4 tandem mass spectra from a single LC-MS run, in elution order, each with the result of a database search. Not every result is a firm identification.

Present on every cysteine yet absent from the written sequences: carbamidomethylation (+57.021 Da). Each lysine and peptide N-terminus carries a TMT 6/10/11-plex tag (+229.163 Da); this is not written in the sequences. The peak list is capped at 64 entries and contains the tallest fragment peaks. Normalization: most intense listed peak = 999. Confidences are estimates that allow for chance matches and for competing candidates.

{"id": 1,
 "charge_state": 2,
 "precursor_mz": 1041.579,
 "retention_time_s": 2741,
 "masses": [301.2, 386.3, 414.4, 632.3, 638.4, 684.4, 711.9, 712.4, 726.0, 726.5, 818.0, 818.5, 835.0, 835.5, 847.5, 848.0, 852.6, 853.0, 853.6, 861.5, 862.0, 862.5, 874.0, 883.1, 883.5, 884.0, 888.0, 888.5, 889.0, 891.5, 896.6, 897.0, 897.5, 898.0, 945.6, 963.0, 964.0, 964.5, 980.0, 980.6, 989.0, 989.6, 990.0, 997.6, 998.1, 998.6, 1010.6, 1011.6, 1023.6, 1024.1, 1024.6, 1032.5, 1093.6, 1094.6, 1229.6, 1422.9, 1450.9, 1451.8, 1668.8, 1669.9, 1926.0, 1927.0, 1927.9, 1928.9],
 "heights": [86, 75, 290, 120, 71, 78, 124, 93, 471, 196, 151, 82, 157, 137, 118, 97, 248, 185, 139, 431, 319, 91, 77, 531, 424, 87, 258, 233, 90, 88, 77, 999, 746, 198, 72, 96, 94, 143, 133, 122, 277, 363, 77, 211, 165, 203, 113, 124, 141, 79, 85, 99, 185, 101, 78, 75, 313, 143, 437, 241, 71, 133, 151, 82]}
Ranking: {"AIPVSRE(-18.01)EKPSSAPSS": "65%", "AIPVS(-18.01)REEKPSSAPSS": "10%", "AIPVSREE(-18.01)KPSSAPSS": "10%"}
Protein's organism: Bos taurus
Explained peaks (best match):
b1	301.2
a2	386.3
b2	414.4
y7	632.3
y11-H2O 2+	684.4
b9 2+	726.0
b11 2+	818.0
y14 2+	835.0
b6	853.6
b12 2+	861.5
y15 2+	891.5
b13 2+	897.0
b14 2+	945.6
b7	964.5
b15 2+	989.0
y8	989.6
precursor-H2O 2+	1032.5
b8	1093.6
b8 13C	1094.6
y10	1229.6
a9	1422.9
b9	1450.9
b9 13C	1451.8
y14	1668.8
y14 13C	1669.9

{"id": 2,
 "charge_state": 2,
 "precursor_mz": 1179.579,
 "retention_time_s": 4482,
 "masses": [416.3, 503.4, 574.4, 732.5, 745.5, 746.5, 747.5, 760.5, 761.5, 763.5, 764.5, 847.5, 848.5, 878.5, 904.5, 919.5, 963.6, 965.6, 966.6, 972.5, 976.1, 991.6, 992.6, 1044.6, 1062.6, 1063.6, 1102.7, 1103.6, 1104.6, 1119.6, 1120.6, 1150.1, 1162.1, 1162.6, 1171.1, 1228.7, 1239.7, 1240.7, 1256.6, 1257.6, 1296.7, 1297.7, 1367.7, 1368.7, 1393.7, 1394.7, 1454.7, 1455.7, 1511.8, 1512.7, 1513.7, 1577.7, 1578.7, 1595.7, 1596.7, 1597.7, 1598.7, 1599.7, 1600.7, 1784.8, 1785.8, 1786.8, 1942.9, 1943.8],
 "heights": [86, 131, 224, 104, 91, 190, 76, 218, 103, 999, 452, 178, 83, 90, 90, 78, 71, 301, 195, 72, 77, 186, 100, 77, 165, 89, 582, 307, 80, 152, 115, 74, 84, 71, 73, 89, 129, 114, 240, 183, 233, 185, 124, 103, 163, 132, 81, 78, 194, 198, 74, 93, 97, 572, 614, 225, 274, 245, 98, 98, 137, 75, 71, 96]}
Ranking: {"WSAWSGSAGHHSDQLLSFR": "99%"}
Backbone bonds with an ion: 13 of 18
Protein's organism: Bos taurus
Order not fixed by the main ion series: Q14-R19
Explained peaks:
b1	416.3
b2	503.4
b3	574.4
a4	732.5
y6-H2O	745.5
y6-NH3	746.5
y6-NH3 13C	747.5
b4	760.5
b4 13C	761.5
y6	763.5
y6 13C	764.5
b5	847.5
b5 13C	848.5
y7	878.5
b6	904.5
a7	963.6
y8	965.6
y8 13C	966.6
b7	991.6
b7 13C	992.6
b8-H2O	1044.6
b8	1062.6
b8 13C	1063.6
y9	1102.7
y9 13C	1103.6
b9	1119.6
b9 13C	1120.6
a10	1228.7
y10	1239.7
y10 13C	1240.7
b10	1256.6
b10 13C	1257.6
y11	1296.7
y11 13C	1297.7
y12	1367.7
y12 13C	1368.7
b11	1393.7
b11 13C	1394.7
y13	1454.7
y13 13C	1455.7
y14	1511.8
y14 13C	1512.7
b13-H2O	1577.7
b13-H2O 13C	1578.7
b13	1595.7
b13 13C	1596.7
y15	1598.7
y15 13C	1599.7
y16	1784.8
y18	1942.9
y18 13C	1943.8

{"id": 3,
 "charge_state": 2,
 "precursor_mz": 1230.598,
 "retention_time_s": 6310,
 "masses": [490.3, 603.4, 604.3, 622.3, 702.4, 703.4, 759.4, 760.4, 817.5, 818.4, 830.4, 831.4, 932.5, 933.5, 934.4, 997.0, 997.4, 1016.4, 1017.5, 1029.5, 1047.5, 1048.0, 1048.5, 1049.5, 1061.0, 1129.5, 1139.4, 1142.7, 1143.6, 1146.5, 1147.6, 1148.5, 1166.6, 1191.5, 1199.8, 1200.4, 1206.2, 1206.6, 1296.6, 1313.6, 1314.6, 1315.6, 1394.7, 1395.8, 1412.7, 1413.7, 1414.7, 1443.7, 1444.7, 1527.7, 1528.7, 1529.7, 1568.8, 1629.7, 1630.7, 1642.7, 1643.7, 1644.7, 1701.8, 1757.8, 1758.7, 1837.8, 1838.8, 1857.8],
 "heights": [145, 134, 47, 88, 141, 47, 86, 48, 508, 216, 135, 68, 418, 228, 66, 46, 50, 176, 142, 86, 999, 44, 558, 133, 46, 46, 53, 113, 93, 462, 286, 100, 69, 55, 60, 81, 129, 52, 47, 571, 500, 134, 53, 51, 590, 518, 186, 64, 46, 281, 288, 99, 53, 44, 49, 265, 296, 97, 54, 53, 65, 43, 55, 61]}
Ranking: {"MEIVDDDVPSLWAHGFQDR selected as M+1": "99%"}
Backbone bonds with an ion: 12 of 18
Order not fixed by the main ion series: M1-E2, P9-S10, G15-R19
Explained peaks:
b2	490.3
b3	603.4
y5	622.3
b4	702.4
b4 13C	703.4
y6	759.4
y6 13C	760.4
b5	817.5
b5 13C	818.4
y7	830.4
y7 13C	831.4
b6	932.5
b6 13C	933.5
y8	1016.4
y8 13C	1017.5
b7-H2O	1029.5
b7	1047.5
y9	1129.5
b8	1146.5
b8 13C	1147.6
y11-NH3	1296.6
y11	1313.6
y11 13C	1314.6
y12-H2O	1394.7
y12	1412.7
y12 13C	1413.7
b11	1443.7
b11 13C	1444.7
y13	1527.7
y13 13C	1528.7
b12	1629.7
b12 13C	1630.7
y14	1642.7
y14 13C	1643.7
y15	1757.8
y15 13C	1758.7
b14	1837.8
y16-H2O	1838.8

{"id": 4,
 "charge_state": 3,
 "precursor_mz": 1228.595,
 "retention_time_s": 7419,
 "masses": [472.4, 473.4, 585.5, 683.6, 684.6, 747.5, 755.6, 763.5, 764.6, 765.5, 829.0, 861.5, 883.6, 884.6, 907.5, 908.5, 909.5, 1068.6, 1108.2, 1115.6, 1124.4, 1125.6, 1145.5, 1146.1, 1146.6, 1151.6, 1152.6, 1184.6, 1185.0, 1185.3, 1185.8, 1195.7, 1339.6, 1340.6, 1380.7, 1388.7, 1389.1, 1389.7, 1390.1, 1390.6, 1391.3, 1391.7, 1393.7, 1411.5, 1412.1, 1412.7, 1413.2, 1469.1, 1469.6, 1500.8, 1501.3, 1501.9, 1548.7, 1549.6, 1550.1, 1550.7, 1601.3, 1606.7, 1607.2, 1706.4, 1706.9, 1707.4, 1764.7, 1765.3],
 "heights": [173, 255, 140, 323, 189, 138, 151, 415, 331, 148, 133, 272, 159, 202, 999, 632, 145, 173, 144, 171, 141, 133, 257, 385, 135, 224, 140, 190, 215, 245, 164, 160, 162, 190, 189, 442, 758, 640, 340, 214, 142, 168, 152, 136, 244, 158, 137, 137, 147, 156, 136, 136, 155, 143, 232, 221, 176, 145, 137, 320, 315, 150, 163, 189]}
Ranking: {"LEIFEGCNFTGQCLEFKEDCPFLQSR selected as M+1": "70%", "LEIFEGCN(+0.98)FTGQCLEFKEDCPFLQSR": "10%", "something unlisted": "20%"}
Explained peaks (best match):
b2	472.4
b3	585.5
y6	747.5
b5	861.5
b13-H2O 2+	884.6
y7	907.5
y7 13C	908.5
y9	1151.6
y9 13C	1152.6
b9	1339.6
b19 2+	1389.1
y21 2+	1412.1
b20 2+	1469.1
y23 2+	1550.1
y24 2+	1606.7

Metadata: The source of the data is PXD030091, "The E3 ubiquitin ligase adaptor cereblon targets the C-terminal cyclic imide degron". The study's record names Homo sapiens and Bos taurus. The study maps C-terminal cyclic imide post-translational modifications in proteins and tests whether the E3 ligase adaptor cereblon recognises them as degrons. Proteomes of tissues (red blood cells, bovine lens) and human cell lines were profiled by TMT-labelled quantitative proteomics to see how cereblon regulates these modifications globally. The sample: material: eye lens; extract: tryptic peptides, high-pH reversed-phase fraction; fraction: 4. The proteins underwent trypsin digestion. Instrument = Orbitrap Fusion Lumos; fragmentation = CID. Fragments were measured at unit resolution, so match them within 0.5 m/z.